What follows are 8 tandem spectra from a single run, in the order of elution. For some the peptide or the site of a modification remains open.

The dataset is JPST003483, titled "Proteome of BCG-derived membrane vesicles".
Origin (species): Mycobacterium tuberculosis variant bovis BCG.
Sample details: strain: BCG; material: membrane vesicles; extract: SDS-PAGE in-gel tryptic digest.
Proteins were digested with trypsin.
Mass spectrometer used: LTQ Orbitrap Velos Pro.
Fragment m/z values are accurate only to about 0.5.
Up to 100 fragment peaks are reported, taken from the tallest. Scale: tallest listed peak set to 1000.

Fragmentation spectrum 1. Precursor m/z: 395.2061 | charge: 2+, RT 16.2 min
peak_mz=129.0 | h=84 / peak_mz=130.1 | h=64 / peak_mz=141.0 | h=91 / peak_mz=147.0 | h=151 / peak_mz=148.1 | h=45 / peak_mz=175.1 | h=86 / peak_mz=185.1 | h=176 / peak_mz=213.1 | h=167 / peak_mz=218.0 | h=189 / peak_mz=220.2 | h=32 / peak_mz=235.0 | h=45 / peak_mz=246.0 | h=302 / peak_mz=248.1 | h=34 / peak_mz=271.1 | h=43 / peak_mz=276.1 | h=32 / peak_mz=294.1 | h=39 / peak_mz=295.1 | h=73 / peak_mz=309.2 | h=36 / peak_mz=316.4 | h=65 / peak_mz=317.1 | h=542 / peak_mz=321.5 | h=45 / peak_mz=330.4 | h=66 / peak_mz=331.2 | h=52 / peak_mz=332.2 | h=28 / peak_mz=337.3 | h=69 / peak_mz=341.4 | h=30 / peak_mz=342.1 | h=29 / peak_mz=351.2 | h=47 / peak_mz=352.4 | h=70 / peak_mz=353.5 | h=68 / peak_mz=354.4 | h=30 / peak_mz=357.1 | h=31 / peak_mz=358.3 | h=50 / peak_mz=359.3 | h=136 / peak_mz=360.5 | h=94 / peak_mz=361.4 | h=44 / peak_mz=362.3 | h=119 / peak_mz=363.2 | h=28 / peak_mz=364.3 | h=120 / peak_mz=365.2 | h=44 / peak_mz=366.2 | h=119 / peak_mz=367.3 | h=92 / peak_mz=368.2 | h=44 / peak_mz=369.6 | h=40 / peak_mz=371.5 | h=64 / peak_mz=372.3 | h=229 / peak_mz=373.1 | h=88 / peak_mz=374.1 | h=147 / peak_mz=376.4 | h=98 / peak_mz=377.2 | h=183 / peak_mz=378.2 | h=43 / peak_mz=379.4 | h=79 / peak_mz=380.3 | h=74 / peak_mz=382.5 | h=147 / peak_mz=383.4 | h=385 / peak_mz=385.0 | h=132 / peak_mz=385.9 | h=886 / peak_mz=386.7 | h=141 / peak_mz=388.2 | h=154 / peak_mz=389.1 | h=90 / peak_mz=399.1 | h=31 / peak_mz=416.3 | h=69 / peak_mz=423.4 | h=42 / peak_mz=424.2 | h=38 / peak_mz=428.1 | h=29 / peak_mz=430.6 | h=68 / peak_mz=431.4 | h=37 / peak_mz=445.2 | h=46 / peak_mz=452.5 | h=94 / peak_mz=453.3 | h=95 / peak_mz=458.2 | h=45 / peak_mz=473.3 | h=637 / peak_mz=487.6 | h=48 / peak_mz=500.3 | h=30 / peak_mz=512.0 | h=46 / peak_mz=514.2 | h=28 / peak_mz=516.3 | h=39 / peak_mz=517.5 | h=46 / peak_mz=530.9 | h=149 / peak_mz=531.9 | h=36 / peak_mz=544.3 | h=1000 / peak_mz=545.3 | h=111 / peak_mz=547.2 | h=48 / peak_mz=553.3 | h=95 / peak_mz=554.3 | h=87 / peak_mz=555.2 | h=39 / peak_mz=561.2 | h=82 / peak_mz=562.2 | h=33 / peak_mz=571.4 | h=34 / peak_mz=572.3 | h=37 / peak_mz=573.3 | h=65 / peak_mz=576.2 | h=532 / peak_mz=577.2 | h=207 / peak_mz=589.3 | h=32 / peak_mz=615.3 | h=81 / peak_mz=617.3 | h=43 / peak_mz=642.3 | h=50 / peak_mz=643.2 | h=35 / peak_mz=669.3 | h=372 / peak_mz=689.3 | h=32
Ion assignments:
147.0 a1
175.1 y1
218.0 a2
246.0 b2 or y2
317.1 y3
374.1 b4
385.9 precursor-18(2+)
416.3 y4
473.3 y5
544.3 y6
545.3 y6+i
615.3 y7 or b7
Sequences that fit:
1. C(pam)AAGVAAR 40%

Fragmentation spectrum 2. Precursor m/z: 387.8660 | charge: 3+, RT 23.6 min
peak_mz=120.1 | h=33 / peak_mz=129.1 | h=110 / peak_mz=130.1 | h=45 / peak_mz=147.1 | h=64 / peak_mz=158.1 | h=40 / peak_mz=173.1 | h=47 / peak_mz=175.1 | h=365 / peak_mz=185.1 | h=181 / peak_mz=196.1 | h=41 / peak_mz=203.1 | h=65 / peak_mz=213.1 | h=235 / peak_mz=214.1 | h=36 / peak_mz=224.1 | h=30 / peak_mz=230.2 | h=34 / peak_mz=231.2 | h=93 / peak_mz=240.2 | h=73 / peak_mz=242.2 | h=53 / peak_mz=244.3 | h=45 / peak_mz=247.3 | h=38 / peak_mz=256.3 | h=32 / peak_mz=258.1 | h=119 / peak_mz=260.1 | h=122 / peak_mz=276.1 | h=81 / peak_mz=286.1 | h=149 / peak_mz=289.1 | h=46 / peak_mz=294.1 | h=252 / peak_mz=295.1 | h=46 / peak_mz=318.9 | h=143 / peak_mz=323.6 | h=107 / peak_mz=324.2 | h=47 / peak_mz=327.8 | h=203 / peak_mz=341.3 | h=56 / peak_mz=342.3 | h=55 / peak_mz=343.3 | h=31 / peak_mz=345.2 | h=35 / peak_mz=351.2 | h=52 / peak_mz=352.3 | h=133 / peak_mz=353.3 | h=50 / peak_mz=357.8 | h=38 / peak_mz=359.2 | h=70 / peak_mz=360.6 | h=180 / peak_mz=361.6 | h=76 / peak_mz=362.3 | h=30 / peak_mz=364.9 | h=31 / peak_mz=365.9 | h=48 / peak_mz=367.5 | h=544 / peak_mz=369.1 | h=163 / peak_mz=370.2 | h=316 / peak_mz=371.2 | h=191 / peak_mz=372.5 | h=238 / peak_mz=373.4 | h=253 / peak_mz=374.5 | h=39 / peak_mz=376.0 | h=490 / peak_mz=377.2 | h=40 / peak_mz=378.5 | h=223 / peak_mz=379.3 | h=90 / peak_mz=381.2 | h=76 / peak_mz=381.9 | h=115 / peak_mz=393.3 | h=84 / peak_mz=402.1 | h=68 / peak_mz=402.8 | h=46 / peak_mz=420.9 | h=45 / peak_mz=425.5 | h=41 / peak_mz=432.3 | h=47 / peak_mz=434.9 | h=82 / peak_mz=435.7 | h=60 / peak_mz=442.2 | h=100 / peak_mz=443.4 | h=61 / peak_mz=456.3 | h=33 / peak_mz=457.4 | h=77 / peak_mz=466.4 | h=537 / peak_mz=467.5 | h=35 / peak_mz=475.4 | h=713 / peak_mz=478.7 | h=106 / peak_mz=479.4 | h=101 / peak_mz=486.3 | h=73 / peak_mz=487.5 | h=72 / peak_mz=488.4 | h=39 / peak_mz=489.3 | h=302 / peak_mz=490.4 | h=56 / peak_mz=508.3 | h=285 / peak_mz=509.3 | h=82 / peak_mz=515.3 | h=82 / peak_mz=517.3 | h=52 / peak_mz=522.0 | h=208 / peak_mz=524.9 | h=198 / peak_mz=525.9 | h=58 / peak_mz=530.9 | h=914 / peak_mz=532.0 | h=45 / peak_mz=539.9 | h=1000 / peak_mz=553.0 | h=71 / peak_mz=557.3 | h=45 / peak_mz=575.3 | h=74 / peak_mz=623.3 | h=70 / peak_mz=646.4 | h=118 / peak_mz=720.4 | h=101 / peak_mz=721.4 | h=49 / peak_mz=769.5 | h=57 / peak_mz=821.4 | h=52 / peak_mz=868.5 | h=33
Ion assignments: none made
Sequences that fit: no confident match

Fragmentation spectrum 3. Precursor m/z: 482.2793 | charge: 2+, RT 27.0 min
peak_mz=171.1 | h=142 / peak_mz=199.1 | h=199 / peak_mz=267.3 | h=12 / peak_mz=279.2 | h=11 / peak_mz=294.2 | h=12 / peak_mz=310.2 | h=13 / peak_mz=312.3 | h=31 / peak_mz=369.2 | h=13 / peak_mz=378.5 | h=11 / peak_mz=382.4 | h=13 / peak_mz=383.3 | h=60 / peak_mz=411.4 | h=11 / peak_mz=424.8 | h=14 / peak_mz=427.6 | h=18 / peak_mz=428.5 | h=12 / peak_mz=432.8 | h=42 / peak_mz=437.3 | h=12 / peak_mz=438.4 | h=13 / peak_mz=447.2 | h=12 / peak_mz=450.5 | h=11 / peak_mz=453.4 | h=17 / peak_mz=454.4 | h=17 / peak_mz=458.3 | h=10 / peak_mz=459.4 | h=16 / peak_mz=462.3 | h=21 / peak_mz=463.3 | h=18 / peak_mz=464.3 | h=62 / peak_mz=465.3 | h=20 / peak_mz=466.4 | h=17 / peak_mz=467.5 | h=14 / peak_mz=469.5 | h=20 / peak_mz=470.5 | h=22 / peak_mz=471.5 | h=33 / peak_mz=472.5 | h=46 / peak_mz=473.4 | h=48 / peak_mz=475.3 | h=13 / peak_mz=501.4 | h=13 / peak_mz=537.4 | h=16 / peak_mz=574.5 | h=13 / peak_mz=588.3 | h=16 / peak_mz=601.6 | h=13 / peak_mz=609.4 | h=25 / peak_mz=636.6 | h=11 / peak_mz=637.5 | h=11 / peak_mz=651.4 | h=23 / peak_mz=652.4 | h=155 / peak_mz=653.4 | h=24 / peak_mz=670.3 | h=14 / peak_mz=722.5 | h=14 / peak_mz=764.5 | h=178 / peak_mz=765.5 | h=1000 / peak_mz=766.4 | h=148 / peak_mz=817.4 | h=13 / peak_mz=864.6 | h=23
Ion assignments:
171.1 a2
199.1 b2
312.3 b3
383.3 y6(2+)
432.8 y7(2+)
473.4 precursor-18(2+)
652.4 y5
653.4 y5+i
765.5 y6
766.4 y6+i
864.6 y7
Sequences that fit:
1. VVIN(deam)NLYK 95%
Calculated mass: 962.5437 Da; Taxon: Mycobacterium tuberculosis

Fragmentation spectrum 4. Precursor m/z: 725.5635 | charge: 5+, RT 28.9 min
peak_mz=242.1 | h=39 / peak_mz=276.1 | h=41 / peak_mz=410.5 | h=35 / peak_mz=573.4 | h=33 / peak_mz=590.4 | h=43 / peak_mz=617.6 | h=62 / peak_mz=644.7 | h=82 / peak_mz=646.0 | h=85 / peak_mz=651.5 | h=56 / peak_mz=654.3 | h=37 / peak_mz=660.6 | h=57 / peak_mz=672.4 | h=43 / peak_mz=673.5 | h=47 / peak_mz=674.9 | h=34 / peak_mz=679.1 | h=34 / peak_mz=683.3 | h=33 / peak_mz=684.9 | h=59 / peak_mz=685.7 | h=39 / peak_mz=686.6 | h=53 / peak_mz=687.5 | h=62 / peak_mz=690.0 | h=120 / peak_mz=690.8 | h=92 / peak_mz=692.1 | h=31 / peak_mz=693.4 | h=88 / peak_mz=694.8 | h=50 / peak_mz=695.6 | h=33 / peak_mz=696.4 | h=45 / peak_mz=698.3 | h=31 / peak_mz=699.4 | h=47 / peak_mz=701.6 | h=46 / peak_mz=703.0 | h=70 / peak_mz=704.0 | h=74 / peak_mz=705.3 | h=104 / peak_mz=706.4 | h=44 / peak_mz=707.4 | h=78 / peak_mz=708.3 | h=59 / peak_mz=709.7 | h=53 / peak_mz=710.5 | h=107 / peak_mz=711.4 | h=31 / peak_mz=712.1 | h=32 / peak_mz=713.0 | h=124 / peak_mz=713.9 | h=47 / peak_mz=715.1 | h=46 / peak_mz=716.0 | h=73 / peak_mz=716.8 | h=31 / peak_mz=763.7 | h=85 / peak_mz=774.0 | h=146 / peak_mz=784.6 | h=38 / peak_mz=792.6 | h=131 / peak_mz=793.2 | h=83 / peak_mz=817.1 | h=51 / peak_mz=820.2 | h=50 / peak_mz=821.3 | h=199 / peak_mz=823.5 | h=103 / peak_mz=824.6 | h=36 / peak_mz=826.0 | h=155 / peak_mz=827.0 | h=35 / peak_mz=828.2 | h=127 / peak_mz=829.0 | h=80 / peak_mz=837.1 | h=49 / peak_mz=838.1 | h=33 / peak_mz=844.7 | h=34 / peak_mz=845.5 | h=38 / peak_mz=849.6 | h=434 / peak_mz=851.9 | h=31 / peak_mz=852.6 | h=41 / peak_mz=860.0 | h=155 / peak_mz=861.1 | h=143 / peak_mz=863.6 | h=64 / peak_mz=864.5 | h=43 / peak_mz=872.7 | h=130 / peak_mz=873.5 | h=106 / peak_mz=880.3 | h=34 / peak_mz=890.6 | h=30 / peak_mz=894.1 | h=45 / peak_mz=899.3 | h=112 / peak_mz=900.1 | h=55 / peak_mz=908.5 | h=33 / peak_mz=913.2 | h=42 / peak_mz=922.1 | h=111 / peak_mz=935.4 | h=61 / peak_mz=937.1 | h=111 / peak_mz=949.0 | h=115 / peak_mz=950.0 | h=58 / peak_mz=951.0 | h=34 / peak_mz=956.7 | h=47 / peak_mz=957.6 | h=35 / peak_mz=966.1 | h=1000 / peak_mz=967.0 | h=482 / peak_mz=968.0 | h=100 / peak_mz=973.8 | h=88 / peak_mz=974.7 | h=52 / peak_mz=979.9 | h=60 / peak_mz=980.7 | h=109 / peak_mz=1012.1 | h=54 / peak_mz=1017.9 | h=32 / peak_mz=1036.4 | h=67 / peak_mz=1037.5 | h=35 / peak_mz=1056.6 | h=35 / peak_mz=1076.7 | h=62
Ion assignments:
590.4 y5
705.3 y6
706.4 y6+i
774.0 y14(2+)
792.6 b22(3+)
823.5 y15(2+)
899.3 y25(3+)
937.1 y26(3+)
980.7 b18-18(2+)
1036.4 y9
1037.5 y9+i
Sequences that fit:
1. TKLDDIELDDNAKPANSHVALNVITDDDGTERK picked at isotope +1 75%

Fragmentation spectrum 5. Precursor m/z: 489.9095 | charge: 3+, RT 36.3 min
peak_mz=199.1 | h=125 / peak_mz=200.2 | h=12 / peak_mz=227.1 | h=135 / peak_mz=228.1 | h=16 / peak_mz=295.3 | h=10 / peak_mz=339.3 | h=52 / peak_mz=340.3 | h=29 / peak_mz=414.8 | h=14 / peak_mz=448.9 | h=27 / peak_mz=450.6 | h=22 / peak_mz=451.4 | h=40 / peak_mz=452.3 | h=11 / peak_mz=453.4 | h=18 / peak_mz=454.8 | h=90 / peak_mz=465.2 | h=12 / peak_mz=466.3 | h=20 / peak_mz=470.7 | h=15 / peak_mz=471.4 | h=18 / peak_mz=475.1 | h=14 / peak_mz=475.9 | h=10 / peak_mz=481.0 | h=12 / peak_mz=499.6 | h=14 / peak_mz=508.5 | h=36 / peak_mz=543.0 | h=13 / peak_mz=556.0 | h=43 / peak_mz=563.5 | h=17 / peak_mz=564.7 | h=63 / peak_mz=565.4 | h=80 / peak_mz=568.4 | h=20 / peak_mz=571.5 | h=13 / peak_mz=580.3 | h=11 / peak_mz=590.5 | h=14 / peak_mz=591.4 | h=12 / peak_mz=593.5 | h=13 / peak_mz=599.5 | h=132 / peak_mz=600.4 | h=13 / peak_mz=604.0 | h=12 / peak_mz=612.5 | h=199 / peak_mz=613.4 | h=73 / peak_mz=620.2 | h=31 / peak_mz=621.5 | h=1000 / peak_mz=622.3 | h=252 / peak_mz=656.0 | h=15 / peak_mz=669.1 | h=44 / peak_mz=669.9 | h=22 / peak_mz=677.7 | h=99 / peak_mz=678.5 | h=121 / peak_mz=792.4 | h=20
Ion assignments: none made
Sequences that fit: none found

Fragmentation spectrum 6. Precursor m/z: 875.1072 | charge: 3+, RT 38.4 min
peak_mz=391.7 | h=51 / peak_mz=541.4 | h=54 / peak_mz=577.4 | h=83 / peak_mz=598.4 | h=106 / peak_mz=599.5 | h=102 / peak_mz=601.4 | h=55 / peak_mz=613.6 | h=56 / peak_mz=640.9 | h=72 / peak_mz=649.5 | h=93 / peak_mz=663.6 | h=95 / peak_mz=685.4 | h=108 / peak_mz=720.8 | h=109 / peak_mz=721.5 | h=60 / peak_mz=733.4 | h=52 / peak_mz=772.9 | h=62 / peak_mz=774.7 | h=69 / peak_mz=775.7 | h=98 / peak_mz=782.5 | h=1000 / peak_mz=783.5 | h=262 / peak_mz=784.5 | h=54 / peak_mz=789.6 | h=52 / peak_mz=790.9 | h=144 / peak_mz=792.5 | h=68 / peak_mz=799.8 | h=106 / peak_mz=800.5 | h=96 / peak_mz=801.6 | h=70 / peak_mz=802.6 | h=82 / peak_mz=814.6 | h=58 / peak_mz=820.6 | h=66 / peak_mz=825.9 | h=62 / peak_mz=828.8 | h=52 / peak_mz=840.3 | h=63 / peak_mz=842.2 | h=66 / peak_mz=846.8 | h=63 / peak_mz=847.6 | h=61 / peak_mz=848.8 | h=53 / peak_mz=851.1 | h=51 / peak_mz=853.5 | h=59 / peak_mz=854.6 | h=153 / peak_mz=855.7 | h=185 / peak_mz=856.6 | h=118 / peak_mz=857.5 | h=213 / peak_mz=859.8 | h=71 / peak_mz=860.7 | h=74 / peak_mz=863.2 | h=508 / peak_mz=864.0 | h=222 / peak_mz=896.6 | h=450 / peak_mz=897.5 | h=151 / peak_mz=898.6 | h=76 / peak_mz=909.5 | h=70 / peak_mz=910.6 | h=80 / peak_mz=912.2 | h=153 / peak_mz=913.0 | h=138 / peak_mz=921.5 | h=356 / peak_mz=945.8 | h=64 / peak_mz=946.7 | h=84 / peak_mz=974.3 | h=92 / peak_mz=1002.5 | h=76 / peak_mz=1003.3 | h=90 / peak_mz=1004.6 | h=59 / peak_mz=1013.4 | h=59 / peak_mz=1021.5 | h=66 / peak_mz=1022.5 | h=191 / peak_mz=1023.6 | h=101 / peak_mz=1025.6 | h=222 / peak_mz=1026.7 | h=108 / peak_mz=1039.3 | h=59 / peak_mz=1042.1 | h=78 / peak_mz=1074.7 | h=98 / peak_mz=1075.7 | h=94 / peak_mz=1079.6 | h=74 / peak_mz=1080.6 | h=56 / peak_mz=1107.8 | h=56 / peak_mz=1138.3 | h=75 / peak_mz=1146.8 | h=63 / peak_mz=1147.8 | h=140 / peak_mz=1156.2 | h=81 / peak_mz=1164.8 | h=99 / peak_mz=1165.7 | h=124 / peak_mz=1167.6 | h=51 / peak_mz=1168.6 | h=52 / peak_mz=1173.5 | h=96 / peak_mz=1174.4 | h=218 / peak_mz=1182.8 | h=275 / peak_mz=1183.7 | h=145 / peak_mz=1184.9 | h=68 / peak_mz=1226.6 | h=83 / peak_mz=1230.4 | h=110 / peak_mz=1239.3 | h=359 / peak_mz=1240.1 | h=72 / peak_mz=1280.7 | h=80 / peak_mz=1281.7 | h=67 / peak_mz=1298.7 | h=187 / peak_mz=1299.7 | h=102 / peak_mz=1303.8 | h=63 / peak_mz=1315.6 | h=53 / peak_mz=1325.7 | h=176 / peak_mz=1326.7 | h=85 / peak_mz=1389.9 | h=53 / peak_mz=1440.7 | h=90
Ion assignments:
541.4 y5
598.4 y6
663.6 b11(2+)
685.4 y7
720.8 b12(2+)
772.9 y15(2+)
782.5 y8
783.5 y8+i
855.7 b15-18(2+)
896.6 y9
897.5 y9+i
909.5 b7
921.5 b16(2+)
1022.5 b8
1023.6 b8+i
1025.6 y10
1026.7 y10+i
1079.6 b9
1080.6 b9+i
1107.8 y21(2+)
1156.2 y22-18(2+)
1182.8 b22(2+)
1226.6 b10
1280.7 y13-18
1298.7 y13
1299.7 y13+i
1325.7 b11
1326.7 b11+i
1440.7 b12
Sequences that fit:
1. FFDN(deam)RDLLGFVDGTENPSGPIAIK 90%
Calculated mass: 2622.2966 Da; Taxon: Mycobacterium tuberculosis

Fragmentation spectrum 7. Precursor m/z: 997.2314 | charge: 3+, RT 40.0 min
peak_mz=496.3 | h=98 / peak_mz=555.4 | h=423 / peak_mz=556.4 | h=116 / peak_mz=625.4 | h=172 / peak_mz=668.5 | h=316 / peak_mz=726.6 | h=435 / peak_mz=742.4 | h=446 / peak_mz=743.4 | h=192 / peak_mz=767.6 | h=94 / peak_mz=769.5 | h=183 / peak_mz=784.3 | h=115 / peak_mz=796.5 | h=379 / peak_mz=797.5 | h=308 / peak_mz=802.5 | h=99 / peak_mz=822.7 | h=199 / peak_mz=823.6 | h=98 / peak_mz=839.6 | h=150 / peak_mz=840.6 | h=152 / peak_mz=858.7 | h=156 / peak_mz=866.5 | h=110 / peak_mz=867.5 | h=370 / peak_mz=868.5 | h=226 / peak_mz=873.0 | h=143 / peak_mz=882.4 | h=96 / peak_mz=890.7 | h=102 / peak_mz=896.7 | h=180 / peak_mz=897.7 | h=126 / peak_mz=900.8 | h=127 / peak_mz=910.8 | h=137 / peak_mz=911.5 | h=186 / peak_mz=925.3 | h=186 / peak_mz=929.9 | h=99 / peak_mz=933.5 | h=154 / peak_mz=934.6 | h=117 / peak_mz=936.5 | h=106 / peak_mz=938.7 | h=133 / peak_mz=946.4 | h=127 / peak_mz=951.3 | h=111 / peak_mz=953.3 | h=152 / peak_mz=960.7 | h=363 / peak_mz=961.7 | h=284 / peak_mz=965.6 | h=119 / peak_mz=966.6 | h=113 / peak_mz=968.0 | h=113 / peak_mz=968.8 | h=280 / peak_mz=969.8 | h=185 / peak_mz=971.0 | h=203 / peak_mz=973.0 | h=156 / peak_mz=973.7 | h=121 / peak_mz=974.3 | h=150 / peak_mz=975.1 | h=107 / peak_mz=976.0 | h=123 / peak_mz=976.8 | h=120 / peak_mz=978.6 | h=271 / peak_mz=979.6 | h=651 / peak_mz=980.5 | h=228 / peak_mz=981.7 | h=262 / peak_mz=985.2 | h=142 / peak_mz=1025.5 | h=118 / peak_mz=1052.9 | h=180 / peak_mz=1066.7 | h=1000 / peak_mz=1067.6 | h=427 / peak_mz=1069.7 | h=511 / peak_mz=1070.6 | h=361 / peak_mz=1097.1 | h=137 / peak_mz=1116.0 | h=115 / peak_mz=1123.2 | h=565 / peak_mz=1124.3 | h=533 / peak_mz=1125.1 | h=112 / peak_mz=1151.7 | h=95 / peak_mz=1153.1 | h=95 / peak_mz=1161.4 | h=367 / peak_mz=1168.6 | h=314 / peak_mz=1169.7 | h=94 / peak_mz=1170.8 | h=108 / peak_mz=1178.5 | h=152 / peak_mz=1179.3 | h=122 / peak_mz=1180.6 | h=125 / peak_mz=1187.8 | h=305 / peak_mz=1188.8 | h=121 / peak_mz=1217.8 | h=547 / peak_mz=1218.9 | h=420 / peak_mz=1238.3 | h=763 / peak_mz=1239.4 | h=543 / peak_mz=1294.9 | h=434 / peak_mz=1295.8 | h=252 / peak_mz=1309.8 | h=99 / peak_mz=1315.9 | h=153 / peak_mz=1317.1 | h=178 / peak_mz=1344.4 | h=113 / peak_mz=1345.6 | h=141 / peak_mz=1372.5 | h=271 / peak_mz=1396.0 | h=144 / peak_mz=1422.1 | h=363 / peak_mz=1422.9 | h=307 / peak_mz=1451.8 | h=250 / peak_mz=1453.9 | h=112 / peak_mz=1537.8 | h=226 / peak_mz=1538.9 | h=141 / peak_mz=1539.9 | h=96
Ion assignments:
555.4 y5
556.4 y5+i
625.4 b7-18
668.5 y6
726.6 y14(2+)
742.4 b8
743.4 b8+i
769.5 b15(2+)
796.5 y7
839.6 b9
840.6 y16(2+)
867.5 y8
868.5 y8+i
938.7 b10
960.7 b19(2+)
968.8 y9
1069.7 y10
1070.6 y10+i
1097.1 b22(2+)
1161.4 b23(2+)
1168.6 y11
1169.7 y11+i
1180.6 b12
1217.8 b24(2+)
1309.8 b13
1315.9 b26(2+)
1372.5 b27(2+)
1422.1 b28(2+)
1422.9 b14
1451.8 y14
1537.8 b15
1538.9 b15+i
Sequences that fit:
1. KLMAAAGVPVLEELDPDAVTTAQLPVLVK picked at isotope +1 99%
Calculated mass: 2987.6617 Da

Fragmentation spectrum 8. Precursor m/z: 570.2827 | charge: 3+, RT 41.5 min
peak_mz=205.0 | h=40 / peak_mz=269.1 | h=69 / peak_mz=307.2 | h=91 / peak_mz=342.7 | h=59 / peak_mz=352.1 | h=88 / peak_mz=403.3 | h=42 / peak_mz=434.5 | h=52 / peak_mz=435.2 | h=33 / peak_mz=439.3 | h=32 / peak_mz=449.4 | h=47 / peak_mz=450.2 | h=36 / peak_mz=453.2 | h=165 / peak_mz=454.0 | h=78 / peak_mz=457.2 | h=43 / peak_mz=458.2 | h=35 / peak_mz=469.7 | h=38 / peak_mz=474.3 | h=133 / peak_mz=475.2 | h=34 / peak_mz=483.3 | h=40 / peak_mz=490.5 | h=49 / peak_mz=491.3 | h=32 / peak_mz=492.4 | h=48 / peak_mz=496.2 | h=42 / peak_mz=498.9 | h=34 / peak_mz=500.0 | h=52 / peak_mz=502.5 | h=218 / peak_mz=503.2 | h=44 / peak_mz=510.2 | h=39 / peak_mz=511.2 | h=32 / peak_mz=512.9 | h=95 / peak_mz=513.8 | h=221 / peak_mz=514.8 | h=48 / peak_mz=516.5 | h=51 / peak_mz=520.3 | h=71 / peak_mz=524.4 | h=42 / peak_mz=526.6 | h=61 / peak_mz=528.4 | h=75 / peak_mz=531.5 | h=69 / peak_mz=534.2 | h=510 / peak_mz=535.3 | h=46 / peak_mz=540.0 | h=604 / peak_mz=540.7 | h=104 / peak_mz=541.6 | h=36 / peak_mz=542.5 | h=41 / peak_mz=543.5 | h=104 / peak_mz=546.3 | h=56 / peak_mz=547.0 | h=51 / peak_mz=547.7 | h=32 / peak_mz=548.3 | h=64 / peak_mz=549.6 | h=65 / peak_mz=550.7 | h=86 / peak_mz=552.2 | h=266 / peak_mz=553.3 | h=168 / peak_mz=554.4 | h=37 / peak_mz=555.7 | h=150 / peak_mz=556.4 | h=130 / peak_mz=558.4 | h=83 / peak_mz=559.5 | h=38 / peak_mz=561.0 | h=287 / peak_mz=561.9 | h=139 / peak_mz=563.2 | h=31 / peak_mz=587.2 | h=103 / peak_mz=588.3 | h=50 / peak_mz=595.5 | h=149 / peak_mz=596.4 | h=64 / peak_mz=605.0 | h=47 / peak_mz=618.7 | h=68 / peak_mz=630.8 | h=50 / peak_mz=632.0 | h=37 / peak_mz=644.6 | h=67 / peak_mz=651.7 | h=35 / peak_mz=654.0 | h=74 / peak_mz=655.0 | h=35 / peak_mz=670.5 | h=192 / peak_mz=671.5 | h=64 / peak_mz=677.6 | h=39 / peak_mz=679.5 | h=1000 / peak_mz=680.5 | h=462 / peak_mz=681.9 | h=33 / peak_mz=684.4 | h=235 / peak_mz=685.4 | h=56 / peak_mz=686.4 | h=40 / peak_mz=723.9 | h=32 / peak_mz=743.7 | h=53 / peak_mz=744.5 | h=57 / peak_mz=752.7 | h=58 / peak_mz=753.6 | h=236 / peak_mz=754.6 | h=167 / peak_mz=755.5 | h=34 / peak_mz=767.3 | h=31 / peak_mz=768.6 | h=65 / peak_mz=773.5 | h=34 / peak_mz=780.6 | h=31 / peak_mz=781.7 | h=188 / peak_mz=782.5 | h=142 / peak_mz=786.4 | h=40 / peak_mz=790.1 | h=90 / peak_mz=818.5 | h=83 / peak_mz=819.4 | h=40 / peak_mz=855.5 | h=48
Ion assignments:
205.0 b2
352.1 b3
403.3 y3
449.4 b4
474.3 y4
475.2 y4+i
520.3 b5
587.2 y5
588.3 y5+i
595.5 y10(2+)
679.5 y12(2+)
684.4 y6
685.4 y6+i
781.7 y14(2+)
Sequences that fit:
1. FGFPAPLLEPLAVER with an iron(III) ion in place of three protons (+52.911 Da); the site is not settled 90%
Taxon: Mycobacterium tuberculosis